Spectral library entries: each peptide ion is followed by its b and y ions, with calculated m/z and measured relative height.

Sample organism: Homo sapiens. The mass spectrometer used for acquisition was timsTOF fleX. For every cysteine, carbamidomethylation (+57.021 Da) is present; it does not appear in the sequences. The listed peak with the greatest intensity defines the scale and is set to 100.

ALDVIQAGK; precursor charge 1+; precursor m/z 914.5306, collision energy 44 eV
300.155 = 86 b3
399.224 = 48 b4
403.230 = 91 y4
516.314 = 100 y5
615.382 = 78 y6
640.366 = 83 b6
711.404 = 73 b7
730.409 = 73 y7
768.425 = 55 b8

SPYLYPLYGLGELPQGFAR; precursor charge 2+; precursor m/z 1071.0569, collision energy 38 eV
461.239 = 100 b4
624.303 = 96 b5
675.357 = 65 y6
721.356 = 11 b6
788.441 = 56 y7
834.440 = 29 b7
974.505 = 61 y9
997.503 = 64 b8
1167.609 = 29 b10
1224.630 = 30 b11
1353.672 = 51 b12
1517.811 = 41 y14

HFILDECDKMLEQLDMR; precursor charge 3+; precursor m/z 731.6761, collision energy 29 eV
285.135 = 48 b2
306.159 = 30 y2
398.219 = 54 b3
421.186 = 48 y3
534.270 = 59 y4
579.766 = 100 b9 2+
582.299 = 69 y9 2+
626.330 = 50 b5
645.286 = 89 b10 2+
662.329 = 43 y5
784.349 = 75 y12 2+
791.372 = 51 y6
841.863 = 96 y13 2+
904.456 = 50 y7
944.434 = 51 b15 2+
954.947 = 42 y15 2+
1028.481 = 63 y16 2+
1030.430 = 19 b8

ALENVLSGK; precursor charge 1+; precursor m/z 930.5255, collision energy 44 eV
404.250 = 56 y4
428.214 = 39 b4
503.319 = 100 y5
527.282 = 46 b5
617.362 = 50 y6
640.366 = 64 b6
727.398 = 41 b7

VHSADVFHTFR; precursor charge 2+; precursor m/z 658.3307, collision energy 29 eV
237.135 = 62 b2
324.167 = 47 b3
423.235 = 66 y3
510.231 = 43 b5
560.294 = 56 y4
609.299 = 100 b6
707.362 = 21 y5
806.431 = 24 y6
921.458 = 56 y7
992.495 = 20 y8
1079.527 = 57 y9

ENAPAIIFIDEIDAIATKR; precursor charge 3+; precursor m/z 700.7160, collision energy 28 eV
315.130 = 64 b3
475.299 = 32 y4
483.220 = 52 b5
588.383 = 7 y5
596.304 = 36 b6
696.380 = 62 y12 2+
752.922 = 51 y13 2+
774.447 = 33 y7
844.983 = 46 y15 2+
887.531 = 29 y8
893.509 = 100 y16 2+
929.028 = 24 y17 2+
1131.600 = 31 y10